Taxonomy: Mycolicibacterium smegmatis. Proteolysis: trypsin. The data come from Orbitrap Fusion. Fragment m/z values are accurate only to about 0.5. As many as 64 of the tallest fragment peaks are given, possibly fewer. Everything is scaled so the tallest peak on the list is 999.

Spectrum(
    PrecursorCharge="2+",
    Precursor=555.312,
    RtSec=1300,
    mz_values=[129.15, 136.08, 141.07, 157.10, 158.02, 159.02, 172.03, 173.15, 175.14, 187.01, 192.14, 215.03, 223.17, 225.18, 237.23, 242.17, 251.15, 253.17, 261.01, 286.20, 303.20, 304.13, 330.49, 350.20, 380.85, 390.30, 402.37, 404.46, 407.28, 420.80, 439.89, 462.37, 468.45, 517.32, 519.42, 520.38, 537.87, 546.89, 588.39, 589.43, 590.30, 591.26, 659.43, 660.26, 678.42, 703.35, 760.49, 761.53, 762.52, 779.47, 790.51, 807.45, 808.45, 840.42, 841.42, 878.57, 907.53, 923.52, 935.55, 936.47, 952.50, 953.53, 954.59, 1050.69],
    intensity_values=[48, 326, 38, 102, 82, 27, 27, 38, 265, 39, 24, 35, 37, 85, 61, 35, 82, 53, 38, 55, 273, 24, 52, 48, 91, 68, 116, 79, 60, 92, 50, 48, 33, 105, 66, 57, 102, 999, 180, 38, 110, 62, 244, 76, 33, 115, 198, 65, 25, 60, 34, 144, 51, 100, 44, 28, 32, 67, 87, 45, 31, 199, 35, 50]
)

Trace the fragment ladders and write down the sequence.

Precursor: m/z 555.312; charge: 2+; neutral mass: 1108.609 Da.

With water plus a proton (19.018) as the starting point, the y ladder from the C-terminus reads:
y1 175.14: +156.12 = R
y(n) 303.20: +128.06 = maybe K/Q, or A + G; order not shown
y(n) 590.30: +287.10 = maybe M + R, or T + W; order not shown
y(n) 703.35: +113.05 = L/I
y(n) 840.42: +137.07 = H
y(n) 953.53: +113.11 = L/I
MH+ minus the last y ion: 156.09 = R

The b series is read from the N-terminus and starts from a proton (1.007):
b(n) 407.28: +406.27 = unidentified residues
b(n) 520.38: +113.10 = L/I
b(n) 678.42: +158.04 = maybe A + S, or G + T; order not shown
b(n) 807.45: +129.03 = E
b(n) 878.57: +71.12 = A
b(n) 935.55: +56.98 = G
Remainder from the last b ion to MH+ minus water: 156.06 = R

What the steps support is RLHL{158.04}EAGR; they leave the rest open. Leu and Ile weigh the same, so both are written L.

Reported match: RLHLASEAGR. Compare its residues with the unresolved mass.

158.04: AS, 158.069 by calculation
Peptide mass: 1108.610 Da (calculated).

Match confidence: high, 99%
What each peak is: 129.15: a1, 157.10: y1-H2O, 175.14: y1, 215.03: y2-NH3, 242.17: a2, 251.15: y5-H2O++, 253.17: b2-NH3, 286.20: y3-NH3, 303.20: y3, 390.30: b3-NH3, 407.28: b3, 420.80: y8++, 520.38: b4, 590.30: y6, 678.42: b6, 703.35: y7, 779.47: a7, 790.51: b7-NH3, 807.45: b7, 808.45: b7 13C, 840.42: y8, 841.42: y8 13C, 878.57: b8, 907.53: a9, 935.55: b9, 953.53: y9, 954.59: y9 13C